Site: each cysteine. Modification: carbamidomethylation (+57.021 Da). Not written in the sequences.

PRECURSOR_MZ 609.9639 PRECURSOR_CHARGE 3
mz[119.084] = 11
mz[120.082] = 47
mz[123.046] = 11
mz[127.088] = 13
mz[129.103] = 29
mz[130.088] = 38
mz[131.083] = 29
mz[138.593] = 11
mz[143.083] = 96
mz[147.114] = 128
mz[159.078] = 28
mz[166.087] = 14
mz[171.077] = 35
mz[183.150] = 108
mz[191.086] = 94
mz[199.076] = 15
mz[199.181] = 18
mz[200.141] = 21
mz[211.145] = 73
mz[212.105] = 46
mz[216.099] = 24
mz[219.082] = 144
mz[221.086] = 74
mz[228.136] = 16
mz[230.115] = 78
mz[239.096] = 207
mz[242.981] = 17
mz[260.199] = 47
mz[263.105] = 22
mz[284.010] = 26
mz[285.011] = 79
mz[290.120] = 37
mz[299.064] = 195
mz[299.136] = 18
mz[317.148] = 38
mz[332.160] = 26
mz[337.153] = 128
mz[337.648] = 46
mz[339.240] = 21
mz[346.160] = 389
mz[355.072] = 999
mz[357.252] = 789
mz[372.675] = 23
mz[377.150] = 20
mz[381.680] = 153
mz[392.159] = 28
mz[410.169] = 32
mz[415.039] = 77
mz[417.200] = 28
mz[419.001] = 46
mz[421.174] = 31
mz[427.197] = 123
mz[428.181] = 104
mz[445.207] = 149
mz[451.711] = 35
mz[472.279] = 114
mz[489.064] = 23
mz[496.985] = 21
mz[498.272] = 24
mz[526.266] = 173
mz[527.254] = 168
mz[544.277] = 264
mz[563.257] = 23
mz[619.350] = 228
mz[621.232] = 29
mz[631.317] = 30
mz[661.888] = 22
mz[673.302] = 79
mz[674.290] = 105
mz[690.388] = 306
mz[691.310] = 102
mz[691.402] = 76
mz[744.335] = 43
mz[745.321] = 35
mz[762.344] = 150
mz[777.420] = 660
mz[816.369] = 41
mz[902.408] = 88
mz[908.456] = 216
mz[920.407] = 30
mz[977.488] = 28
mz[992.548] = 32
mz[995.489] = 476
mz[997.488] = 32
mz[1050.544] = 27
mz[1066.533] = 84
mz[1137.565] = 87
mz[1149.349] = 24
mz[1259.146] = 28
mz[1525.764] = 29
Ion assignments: 147.114 [y1 +K], 260.199 [y2 +L], 357.252 [y3 +P], 472.279 [y4 +D], 619.350 [y5 +F], 690.388 [y6 +A], 777.420 [y7 +S], 908.456 [y8 +M], 995.489 [y9 +S], 1066.533 [y10 +A], 1137.565 [y11 +A], 216.099 [b2 +QS], 317.148 [b3 +T], 445.207 [b4 +Q], 544.277 [b5 +V], 691.310 [b6 +M[Oxidation]], 762.344 [b7 +A], 129.103 [y1-H2O], 130.088 [y1-NH3], 339.240 [y3-H2O], 977.488 [y9-H2O], 199.076 [b2-NH3], 299.136 [b3-H2O], 427.197 [b4-H2O], 428.181 [b4-NH3], 526.266 [b5-H2O], 527.254 [b5-NH3], 673.302 [b6-H2O], 674.290 [b6-NH3], 744.335 [b7-H2O], 745.321 [b7-NH3], 816.369 [b8-NH3], 902.408 [b9-H2O], 131.083 [internal AS-CO], 143.083 [internal AA], 159.078 [internal AS], 183.150 [internal PL-CO], 191.086 [internal M[Oxidation]A-CO], 200.141 [internal QV-CO], 211.145 [internal PL], 212.105 [internal TQ-H2O], 219.082 [internal M[Oxidation]A], 228.136 [internal QV], 230.115 [internal TQ], 263.105 [internal FD], 290.120 [internal M[Oxidation]AA], 377.150 [internal M[Oxidation]AAS], 421.174 [internal SAFD], 120.082 [immonium F]
What it could be:
  QSTQVM[Oxidation]AASMSAFDPLK, probability 99%
PTMs: oxidation on M6 | Error: +8.5 ppm | Protein: Protein TFG (TFG, Q92734) | Position in protein: 156-172 | Protein's organism: Homo sapiens | Precursor neutral mass: 1826.870 Da | Order not shown by the fragments: Q1-S2

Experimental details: Origin (species): Homo sapiens. The peptides come from proteins digested with trypsin. MS/MS fragmentation: HCD.